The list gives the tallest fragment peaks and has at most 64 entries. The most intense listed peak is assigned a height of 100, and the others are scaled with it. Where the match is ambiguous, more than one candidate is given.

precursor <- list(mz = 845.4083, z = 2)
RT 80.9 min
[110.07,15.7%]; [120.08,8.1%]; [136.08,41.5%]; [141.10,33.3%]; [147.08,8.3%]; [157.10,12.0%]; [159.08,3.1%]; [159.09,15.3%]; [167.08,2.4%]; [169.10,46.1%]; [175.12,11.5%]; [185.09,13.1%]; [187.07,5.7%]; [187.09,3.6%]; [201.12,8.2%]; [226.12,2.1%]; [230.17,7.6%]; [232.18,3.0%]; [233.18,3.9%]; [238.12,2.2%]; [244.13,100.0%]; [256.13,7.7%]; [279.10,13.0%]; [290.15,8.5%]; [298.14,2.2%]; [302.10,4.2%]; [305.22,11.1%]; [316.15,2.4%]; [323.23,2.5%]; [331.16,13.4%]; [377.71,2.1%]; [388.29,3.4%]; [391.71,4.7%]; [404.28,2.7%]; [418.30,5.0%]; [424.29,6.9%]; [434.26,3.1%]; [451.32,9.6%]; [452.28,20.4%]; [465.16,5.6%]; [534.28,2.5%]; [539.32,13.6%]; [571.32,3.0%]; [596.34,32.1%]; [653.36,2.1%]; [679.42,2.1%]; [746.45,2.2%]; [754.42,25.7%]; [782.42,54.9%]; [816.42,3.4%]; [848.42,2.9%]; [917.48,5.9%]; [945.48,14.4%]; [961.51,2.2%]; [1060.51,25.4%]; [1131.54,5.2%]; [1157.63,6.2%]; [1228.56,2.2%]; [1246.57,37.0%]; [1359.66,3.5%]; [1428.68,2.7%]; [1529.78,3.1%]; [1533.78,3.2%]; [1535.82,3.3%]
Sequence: [TMTpro]-FSGWYDADLSPAG
Est. probability: 99%
Lower-ranked matches: none close
Modifications: a TMTpro tag on the N-terminus; Chemical formula: C72[13C]7H109N15[15N]2O24; Explained intensity: 83%; Bonds covered: 11 of 12; Protein match: Phosphoglycerate mutase 1 (PGAM1, P18669); Organism: Homo sapiens
Peak assignments: 244.13 is y3; 782.42 is b4; 169.10 is internal PA; 136.08 is Y immonium; 1246.57 is b8; 141.10 is internal PA-CO; 596.34 is b3; 754.42 is a4; 1060.51 is b6; 452.28 is b1; 159.09 is W immonium; 945.48 is b5; 539.32 is b2; 331.16 is y4; 185.09 is internal SP; 279.10 is internal YD; 157.10 is internal SP-CO; 305.22 is tag ion; 147.08 is y2; 201.12 is internal LS; 120.08 is F immonium; 256.13 is internal SPA; 424.29 is a1; 917.48 is a5; 187.07 is internal DA; 465.16 is internal YDAD; 1131.54 is b7; 302.10 is internal DAD; 1359.66 is b9; 159.08 is internal DA-CO; 1428.68 is b10-H2O; 167.08 is internal SP-H2O; 316.15 is internal DLS; 298.14 is internal DLS-H2O; 1228.56 is b8-H2O; 238.12 is internal SPA-H2O; 226.12 is y3-H2O

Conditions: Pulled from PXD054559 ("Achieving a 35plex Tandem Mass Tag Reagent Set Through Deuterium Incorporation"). Material from Homo sapiens was analysed. Experimental condition: material: cells. The peptides come from proteins digested with trypsin. Frag. method: HCD.